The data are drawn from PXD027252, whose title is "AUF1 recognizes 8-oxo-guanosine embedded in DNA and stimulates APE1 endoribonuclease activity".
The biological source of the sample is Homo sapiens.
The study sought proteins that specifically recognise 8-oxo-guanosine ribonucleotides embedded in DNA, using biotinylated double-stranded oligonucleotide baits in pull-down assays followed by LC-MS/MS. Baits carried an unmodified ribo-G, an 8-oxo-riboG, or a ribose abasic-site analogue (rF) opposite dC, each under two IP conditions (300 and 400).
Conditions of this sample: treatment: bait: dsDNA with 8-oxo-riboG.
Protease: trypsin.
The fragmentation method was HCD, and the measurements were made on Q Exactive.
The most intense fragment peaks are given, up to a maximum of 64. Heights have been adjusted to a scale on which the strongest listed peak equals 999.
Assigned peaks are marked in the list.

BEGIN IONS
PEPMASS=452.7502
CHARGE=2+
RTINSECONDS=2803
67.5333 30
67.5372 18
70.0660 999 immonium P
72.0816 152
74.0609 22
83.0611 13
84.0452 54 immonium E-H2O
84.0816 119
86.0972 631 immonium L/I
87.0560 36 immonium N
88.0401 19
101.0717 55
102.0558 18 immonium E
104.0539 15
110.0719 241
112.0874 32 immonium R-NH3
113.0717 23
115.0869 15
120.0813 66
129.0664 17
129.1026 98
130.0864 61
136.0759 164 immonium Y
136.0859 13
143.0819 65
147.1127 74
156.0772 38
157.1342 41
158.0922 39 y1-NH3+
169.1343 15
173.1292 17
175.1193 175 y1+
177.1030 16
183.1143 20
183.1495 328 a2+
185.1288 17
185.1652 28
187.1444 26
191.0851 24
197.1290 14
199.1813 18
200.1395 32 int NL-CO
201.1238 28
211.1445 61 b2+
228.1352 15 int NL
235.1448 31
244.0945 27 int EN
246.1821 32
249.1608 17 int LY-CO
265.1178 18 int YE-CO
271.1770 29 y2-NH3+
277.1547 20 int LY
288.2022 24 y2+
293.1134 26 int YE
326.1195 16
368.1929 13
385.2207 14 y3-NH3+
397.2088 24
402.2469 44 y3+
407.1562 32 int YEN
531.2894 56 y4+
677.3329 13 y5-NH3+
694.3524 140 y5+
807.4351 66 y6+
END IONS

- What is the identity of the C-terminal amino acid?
  Arginine, i.e. R.

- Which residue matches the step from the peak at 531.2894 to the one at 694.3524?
  The gap is 163.0630, which matches tyrosine (Y), residue mass 163.0633.

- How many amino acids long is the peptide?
  A total of 7 residues.

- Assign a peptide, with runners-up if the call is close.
  PLYENLR
Probability correct: 99%

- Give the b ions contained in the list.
  b2.